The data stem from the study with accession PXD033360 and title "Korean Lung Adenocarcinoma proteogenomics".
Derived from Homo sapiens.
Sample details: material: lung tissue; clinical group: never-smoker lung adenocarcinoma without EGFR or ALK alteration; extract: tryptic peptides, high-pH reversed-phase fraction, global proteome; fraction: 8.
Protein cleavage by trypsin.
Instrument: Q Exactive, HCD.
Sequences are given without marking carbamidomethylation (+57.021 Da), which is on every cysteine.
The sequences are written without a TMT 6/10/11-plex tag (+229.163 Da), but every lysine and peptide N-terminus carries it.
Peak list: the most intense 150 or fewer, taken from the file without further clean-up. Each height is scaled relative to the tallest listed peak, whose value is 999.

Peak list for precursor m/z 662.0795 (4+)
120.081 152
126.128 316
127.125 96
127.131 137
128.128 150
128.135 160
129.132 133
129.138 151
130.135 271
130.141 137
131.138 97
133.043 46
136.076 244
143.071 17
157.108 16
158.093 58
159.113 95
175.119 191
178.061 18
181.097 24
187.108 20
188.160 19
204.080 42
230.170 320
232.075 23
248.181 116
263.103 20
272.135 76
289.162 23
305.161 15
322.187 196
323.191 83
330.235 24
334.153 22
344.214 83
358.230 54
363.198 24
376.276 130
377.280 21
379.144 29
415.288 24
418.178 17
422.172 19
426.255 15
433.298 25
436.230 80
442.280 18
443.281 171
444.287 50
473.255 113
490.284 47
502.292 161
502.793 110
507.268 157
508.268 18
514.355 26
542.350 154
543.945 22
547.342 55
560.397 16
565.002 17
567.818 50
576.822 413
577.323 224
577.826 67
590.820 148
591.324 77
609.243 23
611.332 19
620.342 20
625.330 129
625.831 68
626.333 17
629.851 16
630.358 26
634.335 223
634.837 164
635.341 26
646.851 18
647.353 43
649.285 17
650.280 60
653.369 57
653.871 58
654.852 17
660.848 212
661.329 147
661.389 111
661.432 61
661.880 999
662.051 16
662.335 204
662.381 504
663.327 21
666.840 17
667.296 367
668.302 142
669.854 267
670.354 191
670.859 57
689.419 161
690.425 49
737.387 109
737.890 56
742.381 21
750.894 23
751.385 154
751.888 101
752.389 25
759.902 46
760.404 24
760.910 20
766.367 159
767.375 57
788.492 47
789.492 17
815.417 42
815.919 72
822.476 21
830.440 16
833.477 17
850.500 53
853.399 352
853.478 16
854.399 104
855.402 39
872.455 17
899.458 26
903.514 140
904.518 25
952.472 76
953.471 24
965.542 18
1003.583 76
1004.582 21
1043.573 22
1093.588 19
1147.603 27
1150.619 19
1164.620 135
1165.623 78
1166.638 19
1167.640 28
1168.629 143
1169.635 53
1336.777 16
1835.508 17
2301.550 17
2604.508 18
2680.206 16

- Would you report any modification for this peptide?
  Yes - oxidation on M7.

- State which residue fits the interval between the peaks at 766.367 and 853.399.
  For a gap of 87.032, the match is serine (S), with residue mass 87.032.

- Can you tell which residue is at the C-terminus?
  The residue is arginine (R).

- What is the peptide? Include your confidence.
  NVVFVDM[Oxidation]GHSAYQVSVCAFNR (0.90)

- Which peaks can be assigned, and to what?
  667.296 y5
853.399 y7
230.170 whole tag
126.128 reporter
130.135 reporter
136.076 Y immonium
175.119 y1
443.281 b2
689.419 b4
128.135 reporter
766.367 y6
507.268 y4
542.350 b3
120.081 F immonium
129.138 reporter
128.128 reporter
668.302 y5 isotope
903.514 b6
130.141 reporter
127.131 reporter
129.132 reporter
854.399 y7 isotope
131.138 reporter
127.125 reporter
344.214 b1
436.230 y3
952.472 y8
272.135 y2-17
158.093 y1-17
767.375 y6 isotope
444.287 b2 isotope
690.425 b4 isotope
788.492 b5
133.043 C(cam) immonium
855.402 y7 2nd isotope
379.144 internal-CAF
514.355 a3
904.518 b6 isotope
415.288 a2
953.471 y8 isotope
289.162 y2
334.153 y5^2
1043.573 b8-64
508.268 y4 isotope
789.492 b5 isotope
418.178 internal-SVCA
157.108 y1-18
426.255 b2-17